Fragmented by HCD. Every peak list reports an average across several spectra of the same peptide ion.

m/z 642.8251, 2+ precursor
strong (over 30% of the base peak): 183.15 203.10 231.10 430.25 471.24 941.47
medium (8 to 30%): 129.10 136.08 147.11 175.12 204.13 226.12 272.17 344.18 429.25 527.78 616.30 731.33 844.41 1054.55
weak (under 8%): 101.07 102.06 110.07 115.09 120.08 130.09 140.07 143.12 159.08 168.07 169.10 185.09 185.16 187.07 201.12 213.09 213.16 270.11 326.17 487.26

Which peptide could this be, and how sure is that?
TELPIDENTPR (99%)

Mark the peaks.
102.06 (imm(E)), 175.12 (y1), 203.10 (a2), 213.09 (b2-H2O), 231.10 (b2), 272.17 (y2), 326.17 (b3-H2O), 344.18 (b3), 471.24 (y8^2+), 487.26 (y4), 527.78 (y9^2+), 616.30 (y5), 731.33 (y6), 844.41 (y7), 941.47 (y8), 1054.55 (y9)

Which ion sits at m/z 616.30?
m/z 616.30 is identified as y5, representing the last 5 residues (ENTPR), charge 1+.